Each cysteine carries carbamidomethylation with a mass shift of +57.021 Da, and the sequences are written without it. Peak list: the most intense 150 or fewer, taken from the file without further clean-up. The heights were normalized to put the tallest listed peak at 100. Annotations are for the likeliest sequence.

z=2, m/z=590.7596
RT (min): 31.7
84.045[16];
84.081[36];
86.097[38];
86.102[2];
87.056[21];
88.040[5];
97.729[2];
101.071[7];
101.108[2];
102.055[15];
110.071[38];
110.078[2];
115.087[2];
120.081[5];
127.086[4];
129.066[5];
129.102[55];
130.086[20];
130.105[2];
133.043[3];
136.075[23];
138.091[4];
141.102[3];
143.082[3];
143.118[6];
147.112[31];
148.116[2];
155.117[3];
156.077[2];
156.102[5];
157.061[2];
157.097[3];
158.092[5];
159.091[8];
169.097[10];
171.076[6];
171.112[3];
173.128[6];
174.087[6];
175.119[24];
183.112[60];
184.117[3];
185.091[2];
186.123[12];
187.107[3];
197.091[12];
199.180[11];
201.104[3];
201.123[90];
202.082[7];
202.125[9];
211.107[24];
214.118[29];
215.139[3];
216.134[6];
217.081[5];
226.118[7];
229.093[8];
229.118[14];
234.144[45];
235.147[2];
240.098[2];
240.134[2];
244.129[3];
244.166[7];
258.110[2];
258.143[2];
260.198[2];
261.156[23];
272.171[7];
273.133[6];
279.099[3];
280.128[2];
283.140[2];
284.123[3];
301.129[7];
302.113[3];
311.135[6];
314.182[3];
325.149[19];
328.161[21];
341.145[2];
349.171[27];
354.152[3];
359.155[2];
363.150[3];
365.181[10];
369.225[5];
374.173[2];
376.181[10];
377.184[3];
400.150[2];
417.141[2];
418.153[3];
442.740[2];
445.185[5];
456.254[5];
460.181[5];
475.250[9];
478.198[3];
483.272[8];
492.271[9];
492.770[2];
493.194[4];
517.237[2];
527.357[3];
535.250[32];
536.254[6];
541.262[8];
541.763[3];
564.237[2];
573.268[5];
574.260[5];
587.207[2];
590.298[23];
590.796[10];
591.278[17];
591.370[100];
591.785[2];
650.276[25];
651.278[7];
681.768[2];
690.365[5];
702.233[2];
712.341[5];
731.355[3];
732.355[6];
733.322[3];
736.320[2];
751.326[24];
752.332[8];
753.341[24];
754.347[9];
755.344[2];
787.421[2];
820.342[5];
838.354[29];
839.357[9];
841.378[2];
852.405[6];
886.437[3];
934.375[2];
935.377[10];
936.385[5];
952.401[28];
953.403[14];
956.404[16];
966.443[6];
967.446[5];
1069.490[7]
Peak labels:
| m/z | ion |
|---|---|
| 147.112 | y1 +K |
| 234.144 | y2 +S |
| 349.171 | y3 +D |
| 535.250 | y4 +W |
| 650.276 | y5 +D |
| 751.326 | y6 +T |
| 838.354 | y7 +S |
| 952.401 | y8 +N |
| 229.118 | b2 +EV |
| 129.102 | y1-H2O |
| 130.086 | y1-NH3 |
| 216.134 | y2-H2O |
| 517.237 | y4-H2O |
| 820.342 | y7-H2O |
| 935.377 | y8-NH3 |
| 211.107 | b2-H2O |
| 325.149 | b3-H2O |
| 102.055 | a1 |
| 201.123 | a2 |
| 417.141 | int DWD |
| 418.153 | int NSTD |
| 84.045 | E-H2O immonium |
| 84.081 | K-NH3 immonium |
| 87.056 | N immonium |
| 88.040 | D immonium |
| 101.108 | K immonium |
| 159.091 | W immonium |
| 130.105 | y1-H2O 13C |
| 148.116 | y1 13C |
| 202.125 | a2 13C |
| 235.147 | y2 13C |
| 536.254 | y4 13C |
| 651.278 | y5 13C |
| 752.332 | y6 13C |
| 839.357 | y7 13C |
| 936.385 | y8-NH3 13C |
| 953.403 | y8 13C |
Top hit: EVNSTDWDSK
Confidence: very high
Molecular formula: C49H73N13O21
Calculated mass: 1179.5044 Da
Intensity explained: 43%
Cleavages seen: 8 of 9
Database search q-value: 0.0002
Protein: Charged multivesicular body protein 7 (Chmp7, Q8R1T1)
Residues: 43-52
Taxon: Mus musculus
Stretches of unproven order: E1-V2

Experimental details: The sample derives from Mus musculus. Sample details: material: whole brain; genotype: wild type (Grb2 fl/fl control). Enzymatic digestion was performed using trypsin. Which instrument and fragmentation? Q Exactive Plus and HCD.